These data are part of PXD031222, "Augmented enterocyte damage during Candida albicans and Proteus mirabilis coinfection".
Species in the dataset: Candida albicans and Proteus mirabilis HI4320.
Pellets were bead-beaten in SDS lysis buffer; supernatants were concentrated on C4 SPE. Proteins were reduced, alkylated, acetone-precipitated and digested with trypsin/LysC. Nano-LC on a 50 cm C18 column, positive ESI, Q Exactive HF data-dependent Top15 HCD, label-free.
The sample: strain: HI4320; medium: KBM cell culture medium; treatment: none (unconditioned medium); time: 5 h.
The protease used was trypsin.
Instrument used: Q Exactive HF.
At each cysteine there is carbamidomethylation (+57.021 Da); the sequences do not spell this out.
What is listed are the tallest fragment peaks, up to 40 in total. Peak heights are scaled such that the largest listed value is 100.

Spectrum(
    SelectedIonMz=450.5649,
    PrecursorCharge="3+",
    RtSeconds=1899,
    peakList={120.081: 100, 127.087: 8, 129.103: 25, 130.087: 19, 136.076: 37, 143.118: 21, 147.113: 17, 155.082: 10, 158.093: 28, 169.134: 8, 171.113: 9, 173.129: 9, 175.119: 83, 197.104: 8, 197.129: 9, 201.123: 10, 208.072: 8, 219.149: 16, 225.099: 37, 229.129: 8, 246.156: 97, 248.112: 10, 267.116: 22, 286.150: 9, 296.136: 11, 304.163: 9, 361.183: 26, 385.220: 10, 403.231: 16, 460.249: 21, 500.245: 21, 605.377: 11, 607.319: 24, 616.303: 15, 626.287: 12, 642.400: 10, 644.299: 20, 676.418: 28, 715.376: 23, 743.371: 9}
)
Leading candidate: VERN(deam)GSVFVDAR
Confidence in the match: 98%
Calculated mass: 1348.6735 Da
Precursor error: -0.5 ppm
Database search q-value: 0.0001
Source protein: UDP-N-acetylglucosamine 1-carboxyvinyltransferase (murA, B4EXL1)
Order not shown by the fragments: V1-R3, G5-S6
Peaks accounted for:
- imm(F), 120.08
- y1-NH3, 158.09
- y1, 175.12
- a2, 201.12
- y2-NH3, 229.13
- y2, 246.16
- ER internal, 286.15
- y5²⁺, 304.16
- y3, 361.18
- b3, 385.22
- y4, 460.25
- b4, 500.25
- y5, 607.32
- a6, 616.30
- b6-H2O, 626.29
- b6, 644.30
- a7, 715.38
- b7, 743.37